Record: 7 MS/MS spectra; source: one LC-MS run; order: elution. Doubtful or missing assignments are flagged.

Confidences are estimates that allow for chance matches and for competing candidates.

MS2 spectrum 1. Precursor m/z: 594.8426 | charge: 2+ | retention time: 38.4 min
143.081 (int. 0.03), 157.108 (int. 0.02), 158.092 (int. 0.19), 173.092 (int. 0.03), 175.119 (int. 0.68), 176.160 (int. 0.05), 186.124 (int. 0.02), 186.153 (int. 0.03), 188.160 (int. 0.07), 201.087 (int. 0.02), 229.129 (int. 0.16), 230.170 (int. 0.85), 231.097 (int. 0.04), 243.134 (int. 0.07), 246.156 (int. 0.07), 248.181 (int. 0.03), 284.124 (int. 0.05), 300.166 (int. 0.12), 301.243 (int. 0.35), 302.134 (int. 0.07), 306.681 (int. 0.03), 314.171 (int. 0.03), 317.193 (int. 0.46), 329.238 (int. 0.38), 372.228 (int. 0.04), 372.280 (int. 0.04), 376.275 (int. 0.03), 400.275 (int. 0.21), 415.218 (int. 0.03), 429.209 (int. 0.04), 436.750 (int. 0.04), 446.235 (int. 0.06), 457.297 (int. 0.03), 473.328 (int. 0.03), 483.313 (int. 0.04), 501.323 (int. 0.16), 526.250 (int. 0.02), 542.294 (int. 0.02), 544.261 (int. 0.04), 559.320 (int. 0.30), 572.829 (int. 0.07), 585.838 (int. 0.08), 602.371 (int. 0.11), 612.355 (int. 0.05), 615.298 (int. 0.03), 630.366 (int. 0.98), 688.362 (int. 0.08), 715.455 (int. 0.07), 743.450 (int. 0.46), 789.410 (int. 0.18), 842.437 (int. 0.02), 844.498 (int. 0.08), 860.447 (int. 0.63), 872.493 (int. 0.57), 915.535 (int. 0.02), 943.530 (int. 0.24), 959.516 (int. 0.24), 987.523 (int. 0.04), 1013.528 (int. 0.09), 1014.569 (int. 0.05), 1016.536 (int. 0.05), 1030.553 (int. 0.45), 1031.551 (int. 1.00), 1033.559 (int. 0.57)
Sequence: [TMT6plex]-LGTELAEAR
Certainty: 35%
Other contenders: [TMT6plex]-LTGELEAAR, probability 30%; [TMT6plex]-LTGELAEAR, probability 10%
Two adjacent residues could be the other way round.
Precursor neutral mass: 1187.671 Da
Peak identities, taking the likeliest candidate: 157.11 = y(1)-H2O | 158.09 = y(1)-NH3 | 175.12 = y(1) | 229.13 = y(2)-NH3 | 230.17 = whole tag | 246.16 = y(2) | 314.17 = ELA internal | 372.28 = a(2) | 400.28 = b(2) | 415.22 = TELA internal | 429.21 = y(4)-NH3 | 446.24 = y(4) | 473.33 = a(3) | 483.31 = b(3)-H2O | 501.32 = b(3) | 542.29 = y(5)-NH3 | 559.32 = y(5) | 585.84 = parent-H2O^2 | 602.37 = a(4) | 612.36 = b(4)-H2O | 630.37 = b(4) | 688.36 = y(6) | 715.46 = a(5) | 743.45 = b(5) | 789.41 = y(7) | 915.54 = a(7) | 943.53 = b(7) | 1014.57 = b(8)

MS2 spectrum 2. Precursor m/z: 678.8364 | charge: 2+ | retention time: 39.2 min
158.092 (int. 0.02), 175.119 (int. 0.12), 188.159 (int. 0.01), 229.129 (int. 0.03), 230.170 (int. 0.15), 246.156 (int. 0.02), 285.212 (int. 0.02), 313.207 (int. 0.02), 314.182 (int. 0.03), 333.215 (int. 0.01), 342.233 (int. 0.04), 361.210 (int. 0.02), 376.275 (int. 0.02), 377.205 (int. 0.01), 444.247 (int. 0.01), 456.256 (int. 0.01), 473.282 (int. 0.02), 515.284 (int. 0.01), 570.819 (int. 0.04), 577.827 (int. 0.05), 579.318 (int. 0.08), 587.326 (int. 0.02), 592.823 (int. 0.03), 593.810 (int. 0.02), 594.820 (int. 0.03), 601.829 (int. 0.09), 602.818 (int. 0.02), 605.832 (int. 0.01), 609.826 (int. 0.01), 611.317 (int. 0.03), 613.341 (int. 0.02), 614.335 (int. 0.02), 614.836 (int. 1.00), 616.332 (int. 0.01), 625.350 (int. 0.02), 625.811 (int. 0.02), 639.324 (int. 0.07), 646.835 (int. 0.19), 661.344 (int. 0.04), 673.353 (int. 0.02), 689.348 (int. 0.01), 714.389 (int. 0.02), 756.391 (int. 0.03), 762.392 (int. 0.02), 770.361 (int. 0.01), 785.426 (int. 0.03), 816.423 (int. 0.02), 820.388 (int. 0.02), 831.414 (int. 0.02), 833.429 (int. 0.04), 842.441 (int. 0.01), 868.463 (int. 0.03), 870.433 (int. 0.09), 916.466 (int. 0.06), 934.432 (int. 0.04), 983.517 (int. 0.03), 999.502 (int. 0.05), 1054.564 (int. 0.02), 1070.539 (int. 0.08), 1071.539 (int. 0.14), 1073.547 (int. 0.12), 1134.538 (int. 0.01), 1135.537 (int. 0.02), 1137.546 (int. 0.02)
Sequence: [TMT6plex]-M[Oxidation]M[Oxidation]ATGMNIAR
Certainty: 90%
Precursor neutral mass: 1355.658 Da
Peak identities: 158.09 = y(1)-NH3 | 175.12 = y(1) | 229.13 = y(2)-NH3 | 230.17 = whole tag | 246.16 = y(2) | 377.21 = b(1) | 456.26 = y(4)-NH3 | 473.28 = y(4) | 646.84 = parent-CH4SO^2 | 661.34 = y(6) | 689.35 = b(5)-CH4SO | 762.39 = y(7) | 820.39 = b(6)-CH4SO | 833.43 = y(8) | 916.47 = y(9)-CH4SO | 934.43 = b(7)-CH4SO

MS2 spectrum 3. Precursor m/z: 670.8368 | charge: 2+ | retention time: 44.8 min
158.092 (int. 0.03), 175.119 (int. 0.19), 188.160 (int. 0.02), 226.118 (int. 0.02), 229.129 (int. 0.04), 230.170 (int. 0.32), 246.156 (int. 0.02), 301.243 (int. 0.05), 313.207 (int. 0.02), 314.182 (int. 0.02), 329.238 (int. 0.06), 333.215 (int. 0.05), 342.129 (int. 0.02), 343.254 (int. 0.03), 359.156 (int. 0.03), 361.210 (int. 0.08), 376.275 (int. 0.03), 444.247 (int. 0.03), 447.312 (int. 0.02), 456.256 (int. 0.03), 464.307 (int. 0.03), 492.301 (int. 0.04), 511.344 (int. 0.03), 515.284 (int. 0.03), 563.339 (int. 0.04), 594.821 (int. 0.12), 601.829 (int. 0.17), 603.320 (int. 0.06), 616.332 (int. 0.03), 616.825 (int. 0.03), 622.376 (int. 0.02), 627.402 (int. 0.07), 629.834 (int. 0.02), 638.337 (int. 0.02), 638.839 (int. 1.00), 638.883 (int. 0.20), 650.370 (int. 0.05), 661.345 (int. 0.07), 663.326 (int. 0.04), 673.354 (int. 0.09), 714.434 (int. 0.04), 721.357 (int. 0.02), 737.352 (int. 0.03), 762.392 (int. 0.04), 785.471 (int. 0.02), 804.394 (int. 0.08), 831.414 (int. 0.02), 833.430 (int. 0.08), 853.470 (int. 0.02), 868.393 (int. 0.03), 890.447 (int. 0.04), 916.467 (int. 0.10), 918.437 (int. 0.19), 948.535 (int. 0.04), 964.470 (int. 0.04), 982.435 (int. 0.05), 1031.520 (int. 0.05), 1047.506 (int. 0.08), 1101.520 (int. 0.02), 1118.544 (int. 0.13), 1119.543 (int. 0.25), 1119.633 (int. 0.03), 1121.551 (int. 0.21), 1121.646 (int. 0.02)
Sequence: [TMT6plex]-M[Oxidation]MATGMNIAR
Certainty: 45%
Other contenders: [TMT6plex]-MM[Oxidation]ATGMNIAR, probability 45%
Same sequence; the site is what is uncertain.
Precursor neutral mass: 1339.659 Da
Peak identities, taking the likeliest candidate: 158.09 = y(1)-NH3 | 175.12 = y(1) | 229.13 = y(2)-NH3 | 230.17 = whole tag | 246.16 = y(2) | 444.25 = b(2)-CH4SO | 456.26 = y(4)-NH3 | 515.28 = b(3)-CH4SO | 616.33 = b(4)-CH4SO | 638.84 = parent-CH4SO^2 | 661.35 = y(6) | 673.35 = b(5)-CH4SO | 737.35 = b(5) | 762.39 = y(7) | 804.39 = b(6)-CH4SO | 833.43 = y(8) | 868.39 = b(6) | 918.44 = b(7)-CH4SO | 964.47 = y(9) | 982.44 = b(7) | 1031.52 = b(8)-CH4SO

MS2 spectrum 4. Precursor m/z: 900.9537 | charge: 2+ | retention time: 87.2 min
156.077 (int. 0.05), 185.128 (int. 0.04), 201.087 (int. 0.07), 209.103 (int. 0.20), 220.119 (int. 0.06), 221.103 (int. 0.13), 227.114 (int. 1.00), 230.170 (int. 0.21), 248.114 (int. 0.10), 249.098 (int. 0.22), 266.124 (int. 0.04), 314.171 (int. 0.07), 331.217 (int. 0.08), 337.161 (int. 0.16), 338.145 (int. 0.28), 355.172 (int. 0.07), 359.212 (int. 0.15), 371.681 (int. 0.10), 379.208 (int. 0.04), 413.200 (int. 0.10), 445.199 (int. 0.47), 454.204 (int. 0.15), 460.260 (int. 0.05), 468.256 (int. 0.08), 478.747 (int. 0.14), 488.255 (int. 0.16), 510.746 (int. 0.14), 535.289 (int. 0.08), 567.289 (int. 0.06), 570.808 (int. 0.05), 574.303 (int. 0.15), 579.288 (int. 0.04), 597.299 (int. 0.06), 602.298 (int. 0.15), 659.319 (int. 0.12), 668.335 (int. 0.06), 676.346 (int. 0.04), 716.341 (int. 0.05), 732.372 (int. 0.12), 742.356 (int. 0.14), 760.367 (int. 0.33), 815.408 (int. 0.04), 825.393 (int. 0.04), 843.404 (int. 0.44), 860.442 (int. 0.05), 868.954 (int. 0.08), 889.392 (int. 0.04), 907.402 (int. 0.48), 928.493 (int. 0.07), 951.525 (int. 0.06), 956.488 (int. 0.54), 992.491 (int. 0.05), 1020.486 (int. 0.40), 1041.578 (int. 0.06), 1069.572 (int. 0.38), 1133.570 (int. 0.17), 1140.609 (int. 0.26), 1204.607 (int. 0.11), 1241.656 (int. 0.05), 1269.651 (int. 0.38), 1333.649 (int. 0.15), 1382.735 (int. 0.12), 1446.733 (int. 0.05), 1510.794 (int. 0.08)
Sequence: none found
Precursor neutral mass: 1799.893 Da

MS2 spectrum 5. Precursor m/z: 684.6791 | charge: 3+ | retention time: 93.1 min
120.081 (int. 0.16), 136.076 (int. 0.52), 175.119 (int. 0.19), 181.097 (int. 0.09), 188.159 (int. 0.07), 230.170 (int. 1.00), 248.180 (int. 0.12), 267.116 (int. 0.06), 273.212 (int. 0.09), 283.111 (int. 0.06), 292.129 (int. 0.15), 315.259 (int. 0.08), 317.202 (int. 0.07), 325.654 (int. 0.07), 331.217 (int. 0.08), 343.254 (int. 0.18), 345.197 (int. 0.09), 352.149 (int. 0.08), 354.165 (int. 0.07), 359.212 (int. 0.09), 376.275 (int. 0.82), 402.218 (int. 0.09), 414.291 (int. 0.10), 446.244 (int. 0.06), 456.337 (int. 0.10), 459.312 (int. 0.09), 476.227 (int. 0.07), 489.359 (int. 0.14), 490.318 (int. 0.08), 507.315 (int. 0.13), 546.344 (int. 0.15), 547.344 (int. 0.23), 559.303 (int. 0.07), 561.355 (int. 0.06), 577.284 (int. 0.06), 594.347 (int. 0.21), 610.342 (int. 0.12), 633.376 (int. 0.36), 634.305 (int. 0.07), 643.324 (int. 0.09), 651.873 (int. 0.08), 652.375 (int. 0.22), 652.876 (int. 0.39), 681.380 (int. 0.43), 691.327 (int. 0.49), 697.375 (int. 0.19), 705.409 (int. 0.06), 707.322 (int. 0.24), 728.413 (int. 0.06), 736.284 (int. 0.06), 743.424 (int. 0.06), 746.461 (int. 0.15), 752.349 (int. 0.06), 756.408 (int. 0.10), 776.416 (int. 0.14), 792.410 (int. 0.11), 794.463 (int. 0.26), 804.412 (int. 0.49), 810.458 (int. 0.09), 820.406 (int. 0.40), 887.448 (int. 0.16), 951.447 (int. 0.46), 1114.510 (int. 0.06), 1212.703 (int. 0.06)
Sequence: [TMT6plex]-ESMGGIM[Oxidation]YQLSSM[Oxidation]K[TMT6plex]
Certainty: 80%
Other contenders: [TMT6plex]-ESM[Oxidation]GGIMYQLSSM[Oxidation]K[TMT6plex], probability 15%
Same sequence; the site is what is uncertain.
Precursor neutral mass: 2051.015 Da
Peak identities, taking the likeliest candidate: 136.08 = imm Y | 230.17 = whole tag | 331.22 = a(1) | 359.21 = b(1) | 376.28 = y(1) | 446.24 = b(2) | 459.31 = y(2)-CH4SO | 546.34 = y(3)-CH4SO | 577.28 = b(3) | 610.34 = y(3) | 633.38 = y(4)-CH4SO | 634.31 = b(4) | 691.33 = b(5) | 697.38 = y(4) | 746.46 = y(5)-CH4SO | 776.42 = a(6) | 804.41 = b(6) | 810.46 = y(5) | 887.45 = b(7)-CH4SO | 951.45 = b(7) | 1114.51 = b(8)

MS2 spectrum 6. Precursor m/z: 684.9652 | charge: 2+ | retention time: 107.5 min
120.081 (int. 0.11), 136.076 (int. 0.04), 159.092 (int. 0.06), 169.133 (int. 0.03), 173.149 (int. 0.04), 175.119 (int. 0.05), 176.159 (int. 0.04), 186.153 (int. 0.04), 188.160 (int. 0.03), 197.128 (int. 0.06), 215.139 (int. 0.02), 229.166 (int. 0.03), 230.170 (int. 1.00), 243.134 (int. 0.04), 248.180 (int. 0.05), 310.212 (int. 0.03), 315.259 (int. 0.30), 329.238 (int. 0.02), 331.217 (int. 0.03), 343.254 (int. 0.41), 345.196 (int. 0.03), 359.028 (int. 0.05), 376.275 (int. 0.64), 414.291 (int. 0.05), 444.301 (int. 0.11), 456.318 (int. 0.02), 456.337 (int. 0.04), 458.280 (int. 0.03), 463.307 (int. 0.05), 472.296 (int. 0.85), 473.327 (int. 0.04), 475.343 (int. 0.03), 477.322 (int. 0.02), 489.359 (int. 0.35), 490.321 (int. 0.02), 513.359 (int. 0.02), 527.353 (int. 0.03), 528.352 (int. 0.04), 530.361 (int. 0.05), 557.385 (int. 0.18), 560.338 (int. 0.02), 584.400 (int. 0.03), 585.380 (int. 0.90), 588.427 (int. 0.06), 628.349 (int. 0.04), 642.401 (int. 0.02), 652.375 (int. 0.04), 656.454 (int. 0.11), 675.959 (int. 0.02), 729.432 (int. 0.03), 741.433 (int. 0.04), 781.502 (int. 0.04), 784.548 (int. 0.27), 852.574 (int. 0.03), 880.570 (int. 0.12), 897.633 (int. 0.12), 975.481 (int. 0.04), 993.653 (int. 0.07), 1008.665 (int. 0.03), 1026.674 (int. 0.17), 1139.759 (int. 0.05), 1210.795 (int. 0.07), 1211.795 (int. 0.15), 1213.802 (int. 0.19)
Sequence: [TMT6plex]-LELVPVLK[TMT6plex]
Certainty: 40%
Precursor neutral mass: 1367.916 Da
Peak identities: 169.13 = VP-CO internal | 197.13 = VP internal | 215.14 = EL-CO internal | 230.17 = whole tag | 243.13 = EL internal | 310.21 = LVP internal | 315.26 = a(1) | 343.25 = b(1) | 376.28 = y(1) | 444.30 = a(2) | 472.30 = b(2) | 489.36 = y(2) | 557.39 = a(3) | 585.38 = b(3) | 588.43 = y(3) | 675.96 = parent-H2O^2 | 781.50 = b(5) | 784.55 = y(5) | 852.57 = a(6) | 880.57 = b(6) | 897.63 = y(6) | 993.65 = b(7) | 1008.67 = y(7)-H2O | 1026.67 = y(7)

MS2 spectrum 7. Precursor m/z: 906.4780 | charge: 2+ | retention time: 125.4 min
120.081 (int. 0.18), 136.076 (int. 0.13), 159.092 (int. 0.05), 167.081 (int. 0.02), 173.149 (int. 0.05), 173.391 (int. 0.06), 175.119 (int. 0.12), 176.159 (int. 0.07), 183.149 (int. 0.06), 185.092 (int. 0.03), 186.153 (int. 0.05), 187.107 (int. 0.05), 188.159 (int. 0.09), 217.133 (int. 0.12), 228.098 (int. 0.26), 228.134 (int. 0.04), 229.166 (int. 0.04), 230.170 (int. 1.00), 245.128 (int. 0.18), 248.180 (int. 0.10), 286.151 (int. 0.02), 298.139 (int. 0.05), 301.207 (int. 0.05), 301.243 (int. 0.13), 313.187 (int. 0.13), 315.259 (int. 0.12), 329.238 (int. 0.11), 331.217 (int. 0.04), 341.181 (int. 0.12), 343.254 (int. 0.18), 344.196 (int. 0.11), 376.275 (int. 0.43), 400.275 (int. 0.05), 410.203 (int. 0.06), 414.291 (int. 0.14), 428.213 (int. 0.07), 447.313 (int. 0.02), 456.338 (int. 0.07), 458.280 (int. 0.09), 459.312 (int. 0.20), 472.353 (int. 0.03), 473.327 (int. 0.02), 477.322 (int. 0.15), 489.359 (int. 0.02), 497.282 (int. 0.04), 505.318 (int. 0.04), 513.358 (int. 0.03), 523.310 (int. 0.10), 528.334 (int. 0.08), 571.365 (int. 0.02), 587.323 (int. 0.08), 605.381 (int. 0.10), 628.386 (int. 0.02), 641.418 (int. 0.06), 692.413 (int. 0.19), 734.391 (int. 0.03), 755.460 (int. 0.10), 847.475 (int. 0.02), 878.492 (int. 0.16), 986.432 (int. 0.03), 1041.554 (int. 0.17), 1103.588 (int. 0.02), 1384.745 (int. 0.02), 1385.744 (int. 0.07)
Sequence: [Acetyl]-ANLSPFVYWSQTK[TMT6plex]
Certainty: 98%
Precursor neutral mass: 1810.941 Da
Peak identities: 120.08 = imm F | 136.08 = imm Y | 159.09 = imm W | 228.10 = b(2) | 230.17 = whole tag | 313.19 = a(3) | 341.18 = b(3) | 344.20 = PFV internal | 376.28 = y(1) | 410.20 = b(4)-H2O | 428.21 = b(4) | 459.31 = y(2)-H2O | 477.32 = y(2) | 605.38 = y(3) | 692.41 = y(4) | 878.49 = y(5) | 1041.55 = y(6) | 1384.75 = y(9)

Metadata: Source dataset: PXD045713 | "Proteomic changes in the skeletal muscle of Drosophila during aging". The sample material stems from Drosophila melanogaster. The proteins had been digested by trypsin. Acquired on Orbitrap Fusion with HCD.